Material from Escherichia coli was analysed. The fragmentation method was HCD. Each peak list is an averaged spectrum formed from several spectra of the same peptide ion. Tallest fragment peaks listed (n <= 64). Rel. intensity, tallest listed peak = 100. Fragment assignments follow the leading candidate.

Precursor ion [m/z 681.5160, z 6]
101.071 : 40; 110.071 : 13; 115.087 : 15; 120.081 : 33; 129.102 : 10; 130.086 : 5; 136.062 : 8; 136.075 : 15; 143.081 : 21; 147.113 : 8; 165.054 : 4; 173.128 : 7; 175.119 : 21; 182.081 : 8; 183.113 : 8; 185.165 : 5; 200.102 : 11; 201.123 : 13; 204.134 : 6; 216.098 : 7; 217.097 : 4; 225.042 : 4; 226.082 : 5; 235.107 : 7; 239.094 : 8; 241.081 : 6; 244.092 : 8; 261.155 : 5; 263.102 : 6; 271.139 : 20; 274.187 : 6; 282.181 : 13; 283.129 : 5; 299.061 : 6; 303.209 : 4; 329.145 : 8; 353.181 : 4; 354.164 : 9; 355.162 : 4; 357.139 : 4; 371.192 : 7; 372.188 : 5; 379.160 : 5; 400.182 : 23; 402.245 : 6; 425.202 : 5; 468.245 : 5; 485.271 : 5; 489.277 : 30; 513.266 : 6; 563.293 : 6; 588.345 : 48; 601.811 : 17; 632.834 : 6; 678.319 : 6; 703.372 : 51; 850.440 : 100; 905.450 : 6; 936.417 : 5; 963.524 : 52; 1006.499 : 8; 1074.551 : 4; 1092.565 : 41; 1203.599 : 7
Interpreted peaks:
* 175.119 = y1
* 274.187 = y2
* 402.245 = y3
* 489.277 = y4
* 588.345 = y5
* 703.372 = y6
* 850.440 = y7
* 963.524 = y8
* 1092.565 = y9
* 1074.551 = y9-H2O
* 1203.599 = y10-NH3
* 601.811 = y10-H2O^2
* 115.087 = int AA-CO
* 143.081 = int AA
* 200.102 = int AQ
* 216.098 = int SQ
* 235.107 = int YA
* 261.155 = int LF
* 263.102 = int FD
* 271.139 = int AAQ
* 329.145 = int AQE
* 353.181 = int QEL-H2O
* 371.192 = int QEL
* 400.182 = int AAQE
* 425.202 = int HGMV
* 101.071 = imm Q
* 110.071 = imm H
* 120.081 = imm F
* 136.075 = imm Y
Rank 1: GQEQTITSTWTTLAHHGMVIVPIGYAAQELFDVSQVR
Estimated confidence: fairly high
Could also be: none
Chemical formula: C182H283N49O56S | Calculated mass: 4083.0524 Da | Backbone bonds with an ion: 9 of 36 | From protein: NAD(P)H dehydrogenase (quinone) (wrbA, P0A8G6) | Residues: 119-155 | Residues the ladder does not order: G1-Q28